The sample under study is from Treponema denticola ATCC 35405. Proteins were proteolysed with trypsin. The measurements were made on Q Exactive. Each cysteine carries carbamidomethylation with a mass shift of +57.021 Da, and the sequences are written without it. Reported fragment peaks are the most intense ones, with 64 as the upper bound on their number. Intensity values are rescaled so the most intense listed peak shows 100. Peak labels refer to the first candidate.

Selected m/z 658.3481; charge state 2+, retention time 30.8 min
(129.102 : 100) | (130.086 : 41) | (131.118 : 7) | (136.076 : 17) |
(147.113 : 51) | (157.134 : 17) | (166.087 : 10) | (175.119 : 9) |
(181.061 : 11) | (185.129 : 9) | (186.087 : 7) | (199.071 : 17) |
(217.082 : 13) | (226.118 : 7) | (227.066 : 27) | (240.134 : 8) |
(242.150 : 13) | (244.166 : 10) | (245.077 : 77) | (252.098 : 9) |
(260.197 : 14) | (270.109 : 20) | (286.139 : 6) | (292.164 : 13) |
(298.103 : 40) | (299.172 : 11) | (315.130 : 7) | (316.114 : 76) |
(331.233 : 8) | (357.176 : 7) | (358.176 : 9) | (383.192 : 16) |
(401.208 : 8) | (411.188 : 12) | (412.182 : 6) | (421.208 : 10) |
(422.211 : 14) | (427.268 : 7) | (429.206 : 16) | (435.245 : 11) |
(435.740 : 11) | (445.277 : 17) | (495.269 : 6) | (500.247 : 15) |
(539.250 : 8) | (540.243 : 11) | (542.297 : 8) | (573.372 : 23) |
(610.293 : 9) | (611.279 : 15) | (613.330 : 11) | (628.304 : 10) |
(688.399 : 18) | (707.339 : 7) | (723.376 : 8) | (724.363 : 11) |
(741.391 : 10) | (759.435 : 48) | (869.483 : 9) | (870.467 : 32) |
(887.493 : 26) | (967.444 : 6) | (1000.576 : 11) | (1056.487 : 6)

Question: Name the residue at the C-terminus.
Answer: Lysine, written K.

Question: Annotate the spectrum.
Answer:
ion	m/z
y1	147.113
y2	260.197
y3	331.233
y4	445.277
y5	573.372
y6	688.399
y7	759.435
y8	887.493
y9	1000.576
b2	245.077
b3	316.114
b10	1056.487
y1-H2O	129.102
y1-NH3	130.086
y4-H2O	427.268
y8-H2O	869.483
y8-NH3	870.467
y8-H2O++	435.245
y8-NH3++	435.740
b2-H2O	227.066
b3-H2O	298.103
b4-H2O	411.188
b5-H2O	539.250
b9-H2O	967.444
a2	217.082
internal-AL-CO	157.134
internal-AL	185.129
internal-NA	186.087
internal-LQ	242.150
internal-NAI	299.172
internal-QAD	315.130
internal-ADKN	429.206

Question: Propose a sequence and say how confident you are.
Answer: EDALQADKNAIK
Est. probability: 99%